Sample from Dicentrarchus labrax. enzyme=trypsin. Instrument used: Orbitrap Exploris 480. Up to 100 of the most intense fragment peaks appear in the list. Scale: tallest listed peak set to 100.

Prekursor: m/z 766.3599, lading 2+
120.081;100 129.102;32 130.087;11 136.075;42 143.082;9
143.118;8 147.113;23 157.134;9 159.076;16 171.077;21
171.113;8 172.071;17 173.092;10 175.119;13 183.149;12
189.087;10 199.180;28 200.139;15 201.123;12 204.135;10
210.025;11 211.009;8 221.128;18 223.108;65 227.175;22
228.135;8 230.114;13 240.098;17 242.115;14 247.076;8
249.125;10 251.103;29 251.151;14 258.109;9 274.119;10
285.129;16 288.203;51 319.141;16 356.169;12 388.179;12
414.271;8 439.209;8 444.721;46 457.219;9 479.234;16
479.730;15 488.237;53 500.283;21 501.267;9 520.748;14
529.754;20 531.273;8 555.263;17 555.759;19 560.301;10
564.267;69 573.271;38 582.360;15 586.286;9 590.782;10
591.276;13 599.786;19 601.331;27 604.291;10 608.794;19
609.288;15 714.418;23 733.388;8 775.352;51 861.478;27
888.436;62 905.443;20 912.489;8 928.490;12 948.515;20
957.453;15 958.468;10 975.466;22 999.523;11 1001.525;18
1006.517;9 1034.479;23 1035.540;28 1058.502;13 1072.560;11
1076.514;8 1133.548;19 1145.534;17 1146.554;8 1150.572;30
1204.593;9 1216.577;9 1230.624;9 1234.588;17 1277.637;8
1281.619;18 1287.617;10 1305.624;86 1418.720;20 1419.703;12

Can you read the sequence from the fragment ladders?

Converting the precursor at m/z 766.3599 (2+) to neutral mass gives 1530.705 Da.

y ladder, starting at 19.018 for water plus a proton, read from the C-terminus:
y1 175.119: +156.101 = R
y2 288.203: +113.084 = L/I
y4 500.283: +212.080 = maybe D + P; order not shown
y5 601.331: +101.048 = T
y6 714.418: +113.087 = L/I
y7 861.478: +147.060 = F
y8 948.515: +87.037 = S
y9 1035.540: +87.025 = S
y10 1150.572: +115.032 = D
y11 1281.619: +131.047 = M
Interval from the last y ion to the full peptide (MH+): 250.09 = maybe S + Y; order not shown

Combined: <250.09>MDSSFLT<212.080>LR. These steps give only the mass of each gap. L = Leu or Ile.

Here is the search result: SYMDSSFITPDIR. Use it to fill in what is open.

250.09 Da is SY, whose residues add up to 250.095.
212.080 Da is PD, whose residues add up to 212.080.
Whole peptide: calculated 1530.702 Da, measured 1530.705.

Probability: 99%
Fragment matches:
m/z 175.119: y1
m/z 288.203: y2
m/z 500.283: y4
m/z 601.331: y5
m/z 714.418: y6
m/z 861.478: y7
m/z 948.515: y8
m/z 1035.540: y9
m/z 1150.572: y10
m/z 1281.619: y11
m/z 251.103: b2
m/z 1133.548: y10-NH3
m/z 223.108: a2
m/z 120.081: F immonium
m/z 136.075: Y immonium